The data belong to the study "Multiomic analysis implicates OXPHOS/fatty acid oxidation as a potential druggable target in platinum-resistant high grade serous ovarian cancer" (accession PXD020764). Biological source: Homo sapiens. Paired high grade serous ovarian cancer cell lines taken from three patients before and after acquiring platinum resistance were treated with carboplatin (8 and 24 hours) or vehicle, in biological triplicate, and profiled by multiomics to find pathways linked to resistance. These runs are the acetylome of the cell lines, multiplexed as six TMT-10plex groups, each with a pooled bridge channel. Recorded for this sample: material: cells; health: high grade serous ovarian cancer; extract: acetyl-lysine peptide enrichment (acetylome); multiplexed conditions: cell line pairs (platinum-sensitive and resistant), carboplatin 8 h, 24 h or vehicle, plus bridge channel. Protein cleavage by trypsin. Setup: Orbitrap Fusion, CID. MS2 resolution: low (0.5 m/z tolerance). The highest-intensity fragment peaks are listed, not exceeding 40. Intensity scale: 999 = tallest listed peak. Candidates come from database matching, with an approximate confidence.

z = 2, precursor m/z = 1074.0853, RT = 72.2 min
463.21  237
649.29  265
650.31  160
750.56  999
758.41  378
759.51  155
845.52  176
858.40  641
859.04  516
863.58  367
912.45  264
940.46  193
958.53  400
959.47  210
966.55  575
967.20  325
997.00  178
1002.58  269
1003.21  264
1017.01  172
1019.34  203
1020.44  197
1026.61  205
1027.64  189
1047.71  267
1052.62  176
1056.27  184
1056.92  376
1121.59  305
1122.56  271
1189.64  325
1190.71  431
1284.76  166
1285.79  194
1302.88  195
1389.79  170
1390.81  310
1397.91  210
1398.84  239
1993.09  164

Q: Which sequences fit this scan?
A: {"[+229.1629]-ETQK[+42.0106]SIYYITGESK[+229.1629]": 0.99}

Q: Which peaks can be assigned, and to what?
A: 463.21 [y2], 649.29 [y4], 750.56 [y5], 758.41 [b4], 759.51 [b4 iso1], 845.52 [b5], 863.58 [y6], 940.46 [b6-H2O], 958.53 [b6], 959.47 [b6 iso1], 1026.61 [y7], 1121.59 [b7], 1122.56 [b7 iso1], 1189.64 [y8], 1284.76 [b8], 1285.79 [y9-NH3], 1302.88 [y9], 1389.79 [y10], 1397.91 [b9]

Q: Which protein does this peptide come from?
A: Heat shock protein HSP 90-beta (HSP90AB1, P08238), residues 478 to 491.

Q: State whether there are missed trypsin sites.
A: It has none.

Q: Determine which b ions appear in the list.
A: b4, b5, b6, b7, b8 and b9.

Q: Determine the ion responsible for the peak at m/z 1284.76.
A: The annotation at m/z 1284.76 is b8, which stands for the first 8 residues (ETQKSIYY), charge 1+.